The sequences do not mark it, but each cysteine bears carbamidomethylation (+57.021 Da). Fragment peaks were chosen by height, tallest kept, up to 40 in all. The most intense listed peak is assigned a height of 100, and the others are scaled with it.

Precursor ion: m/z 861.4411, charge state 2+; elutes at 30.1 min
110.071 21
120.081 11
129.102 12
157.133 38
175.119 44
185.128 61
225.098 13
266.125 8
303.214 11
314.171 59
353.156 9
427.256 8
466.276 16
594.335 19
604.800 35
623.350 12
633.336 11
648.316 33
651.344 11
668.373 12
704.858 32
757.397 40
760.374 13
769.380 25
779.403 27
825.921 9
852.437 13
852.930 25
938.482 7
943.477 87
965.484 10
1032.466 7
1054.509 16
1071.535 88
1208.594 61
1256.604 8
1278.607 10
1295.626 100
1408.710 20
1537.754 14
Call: ALEISHQWYQYKR
Probability correct: 99%
Modified residues: none
Chemical formula: C80H116N22O21
Calculated monoisotopic mass: 1720.8685 Da
Precursor error: -0.5 ppm
Backbone bonds with an ion: 12 of 12
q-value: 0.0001
Taxon: Homo sapiens
Precursor neutral mass: 1720.868 Da
Peak identities: Imm-H = 110.071, a2 = 157.133, y1 = 175.119, b2 = 185.128, int. SH = 225.098, int. HQ = 266.125, y2 = 303.214, b3 = 314.171, int. SHQ = 353.156, b4 = 427.256, y3 = 466.276, y4 = 594.335, y8++ = 604.800, a6 = 623.350, b6-H2O = 633.336, y9++ = 648.316, b6 = 651.344, y10++ = 704.858, y5 = 757.397, y11-H2O++ = 760.374, y11++ = 769.380, b7 = 779.403, y12++ = 825.921, prec-H2O++ = 852.437, prec-NH3++ = 852.930, y6 = 943.477, b8 = 965.484, y7-NH3 = 1054.509, y7 = 1071.535, y8 = 1208.594, b10 = 1256.604, y9-NH3 = 1278.607, y9 = 1295.626, y10 = 1408.710, y11 = 1537.754

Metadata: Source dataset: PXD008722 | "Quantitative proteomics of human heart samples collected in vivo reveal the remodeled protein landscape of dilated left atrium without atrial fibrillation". Organism(s): Homo sapiens. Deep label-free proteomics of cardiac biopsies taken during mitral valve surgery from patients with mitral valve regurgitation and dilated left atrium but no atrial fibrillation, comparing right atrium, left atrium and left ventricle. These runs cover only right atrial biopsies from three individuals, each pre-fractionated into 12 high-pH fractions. Experimental condition: material: right atrium biopsy; clinical group: mitral valve regurgitation; fraction: 5. Digestion: trypsin. MS instrument: Q Exactive | fragmentation: HCD.